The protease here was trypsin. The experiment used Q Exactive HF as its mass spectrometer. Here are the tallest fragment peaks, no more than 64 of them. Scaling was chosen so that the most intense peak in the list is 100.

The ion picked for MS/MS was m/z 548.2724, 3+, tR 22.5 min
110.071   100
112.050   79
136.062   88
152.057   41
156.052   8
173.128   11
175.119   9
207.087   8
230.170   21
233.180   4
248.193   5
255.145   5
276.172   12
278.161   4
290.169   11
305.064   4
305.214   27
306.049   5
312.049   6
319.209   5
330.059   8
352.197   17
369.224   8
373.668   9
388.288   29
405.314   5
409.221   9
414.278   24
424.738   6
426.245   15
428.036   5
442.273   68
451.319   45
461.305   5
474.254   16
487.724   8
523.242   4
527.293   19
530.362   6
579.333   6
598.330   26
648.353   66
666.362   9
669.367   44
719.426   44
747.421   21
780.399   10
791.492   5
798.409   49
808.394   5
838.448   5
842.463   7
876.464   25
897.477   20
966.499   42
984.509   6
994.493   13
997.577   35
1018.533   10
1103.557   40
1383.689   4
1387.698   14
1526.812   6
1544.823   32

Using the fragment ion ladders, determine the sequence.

A neutral mass of 1641.795 Da follows from the precursor at m/z 548.2724 with charge 3+.

y ladder (C-terminus first), start = water + proton (19.018):
y1 175.119: +156.101 = R
y3 369.224: +194.105 = a gap consistent with P + P
y4 426.245: +57.021 = G
y5 527.293: +101.048 = T
y6 598.330: +71.037 = A
y7 669.367: +71.037 = A
y8 798.409: +129.042 = E
y9 897.477: +99.068 = V
From the final y ion to the full peptide (MH+): 745.33 = a stretch of undetermined residues

From a start of one proton (1.007), the b ions read from the N-terminal end:
b1 442.273: +441.266 = H with the terminal +304.21
b2 579.333: +137.060 = H

The complement of y 897.477 lies 167.00 from b 579.333: S(+79.97)

Together the steps give (tmtpro)-HHS(ph)VEAATG<194.105>R, with each open stretch written as its mass.

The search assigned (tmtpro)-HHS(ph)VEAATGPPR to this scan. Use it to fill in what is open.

PP weighs 194.106, for the gap of 194.105.
Total: 1641.795 Da calculated, 1641.795 Da from the precursor.

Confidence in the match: 99%
Identified fragments:
110.071,immonium H
175.119,y1+
255.145,y2-NH3+
290.169,b2++
305.064,internal HS(ph)
305.214,tag ion
352.197,y3-NH3+
369.224,y3+
373.668,b3++
409.221,y4-NH3+
414.278,a1+
426.245,y4+
442.273,b1+
474.254,b6-H3PO4++
487.724,b5++
523.242,b6++
527.293,y5+
579.333,b2+
598.330,y6+
648.353,b3-H3PO4+
669.367,y7+
747.421,b4-H3PO4+
780.399,y8-H2O+
798.409,y8+
876.464,b5-H3PO4+
897.477,y9+
966.499,y10-H3PO4+
1018.533,b7-H3PO4+
1103.557,y11-H3PO4+